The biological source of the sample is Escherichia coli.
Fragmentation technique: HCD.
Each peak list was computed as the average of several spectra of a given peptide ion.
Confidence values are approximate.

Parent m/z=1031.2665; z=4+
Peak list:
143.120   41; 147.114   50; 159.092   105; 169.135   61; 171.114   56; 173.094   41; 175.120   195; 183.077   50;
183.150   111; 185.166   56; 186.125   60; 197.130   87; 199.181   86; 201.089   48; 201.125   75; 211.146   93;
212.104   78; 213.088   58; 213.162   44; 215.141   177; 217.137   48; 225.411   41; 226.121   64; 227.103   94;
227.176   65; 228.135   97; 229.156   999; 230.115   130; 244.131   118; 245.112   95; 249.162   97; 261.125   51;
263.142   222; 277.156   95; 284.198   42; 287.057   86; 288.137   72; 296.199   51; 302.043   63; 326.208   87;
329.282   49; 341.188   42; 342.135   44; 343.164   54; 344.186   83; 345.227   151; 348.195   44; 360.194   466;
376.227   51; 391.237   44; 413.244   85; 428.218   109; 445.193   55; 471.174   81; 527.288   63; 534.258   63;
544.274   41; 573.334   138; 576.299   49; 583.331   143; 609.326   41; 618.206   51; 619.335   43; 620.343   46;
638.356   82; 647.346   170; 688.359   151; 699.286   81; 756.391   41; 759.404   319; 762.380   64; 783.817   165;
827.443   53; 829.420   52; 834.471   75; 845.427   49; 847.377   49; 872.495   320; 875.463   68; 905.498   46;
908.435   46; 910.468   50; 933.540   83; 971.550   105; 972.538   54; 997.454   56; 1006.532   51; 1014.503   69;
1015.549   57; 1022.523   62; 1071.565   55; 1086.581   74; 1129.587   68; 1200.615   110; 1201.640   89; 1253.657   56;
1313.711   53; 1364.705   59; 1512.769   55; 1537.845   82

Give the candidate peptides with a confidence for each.
IYVEAAIDFPDEEIDFLSDGKIEAQLNDVIADLDAVR (confident, 99%)

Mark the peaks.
{"y8": 872.50, "y7": 759.40, "y1": 175.12, "b6": 647.35, "y3": 345.23, "y6": 688.36, "y5": 573.33, "y11": 1200.62, "y9": 971.55, "a2": 249.16, "b2": 277.16, "y22^2": 1201.64, "IADL internal": 413.24, "PDEE internal": 471.17, "PDEEID internal": 699.29, "y10": 1086.58, "b8": 875.46, "b9": 1022.52, "y20^2": 1071.57, "y9 isotope": 972.54, "LND internal": 343.16, "y12": 1313.71, "b3": 376.23, "b5": 576.30, "FLS internal": 348.20, "PDE internal": 342.14, "VIA internal": 284.20}

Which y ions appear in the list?
y1, y3, y5, y6, y7, y8, y9, y10, y11, y12, y20 and y22.

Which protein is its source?
tRNA modification GTPase MnmE (mnmE, P25522), residues 168 to 204.

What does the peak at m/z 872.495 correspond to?
What appears at m/z 872.495 is y8, namely the last 8 residues (IADLDAVR), charge 1+.

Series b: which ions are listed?
b2, b3, b5, b6, b8 and b9.